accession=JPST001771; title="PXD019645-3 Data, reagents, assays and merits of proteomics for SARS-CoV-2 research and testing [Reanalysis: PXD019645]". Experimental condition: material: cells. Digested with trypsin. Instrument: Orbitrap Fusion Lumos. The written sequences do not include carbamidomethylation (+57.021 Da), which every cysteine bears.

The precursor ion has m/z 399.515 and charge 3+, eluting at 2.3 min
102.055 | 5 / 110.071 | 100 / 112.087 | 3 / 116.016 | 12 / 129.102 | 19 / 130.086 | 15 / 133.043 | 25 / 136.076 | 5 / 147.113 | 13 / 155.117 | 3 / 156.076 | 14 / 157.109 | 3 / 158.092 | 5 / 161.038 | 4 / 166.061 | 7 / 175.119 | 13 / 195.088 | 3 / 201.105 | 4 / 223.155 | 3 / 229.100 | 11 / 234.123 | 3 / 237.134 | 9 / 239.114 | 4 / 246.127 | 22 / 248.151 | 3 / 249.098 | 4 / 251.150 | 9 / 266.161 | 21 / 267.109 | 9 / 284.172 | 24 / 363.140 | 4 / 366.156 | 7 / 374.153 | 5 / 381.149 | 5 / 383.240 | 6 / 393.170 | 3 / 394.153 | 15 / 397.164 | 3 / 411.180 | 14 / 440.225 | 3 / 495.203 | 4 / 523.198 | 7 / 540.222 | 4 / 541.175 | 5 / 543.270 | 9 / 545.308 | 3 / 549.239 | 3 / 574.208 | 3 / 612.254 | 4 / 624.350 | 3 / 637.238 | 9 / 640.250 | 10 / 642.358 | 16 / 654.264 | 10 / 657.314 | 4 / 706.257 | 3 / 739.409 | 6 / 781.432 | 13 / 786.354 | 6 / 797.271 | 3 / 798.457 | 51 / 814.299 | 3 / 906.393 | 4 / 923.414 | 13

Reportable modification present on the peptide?
Modifications to report: none.

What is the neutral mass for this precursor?
1195.523 Da, the result of (m/z minus 1.00728) times 3.

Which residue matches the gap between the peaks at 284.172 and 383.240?
Gap: 99.068 | Match: valine (V) | Residue mass: 99.068

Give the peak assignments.
147.113 [y1 +K] | 284.172 [y2 +H] | 383.240 [y3 +V] | 543.270 [y4 +C] | 657.314 [y5 +N] | 786.354 [y6 +E] | 923.414 [y7 +H] | 411.180 [b3 +CLH] | 540.222 [b4 +E] | 654.264 [b5 +N] | 814.299 [b6 +C] | 129.102 [y1-18] | 130.086 [y1-17] | 266.161 [y2-18] | 906.393 [y7-17] | 393.170 [b3-18] | 637.238 [b5-17] | 797.271 [b6-17] | 133.043 [a1] | 246.127 [a2] | 223.155 [internal-LH-28] | 237.134 [internal-VH] | 239.114 [internal-HE-28] | 249.098 [internal-HE-18] | 251.150 [internal-LH] | 267.109 [internal-HE] | 363.140 [internal-HEN-18] | 381.149 [internal-HEN] | 397.164 [internal-CVH] | 102.055 [imm. E] | 110.071 [imm. H]

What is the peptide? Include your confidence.
CLHENCVHK
P(correct): 0.99

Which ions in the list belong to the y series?
y1, y2, y3, y4, y5, y6 and y7.

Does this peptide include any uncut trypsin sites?
No missed sites.

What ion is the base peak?
m/z 110.071 corresponds to imm. H, i.e. the immonium ion of histidine.

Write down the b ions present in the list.
b3, b4, b5 and b6.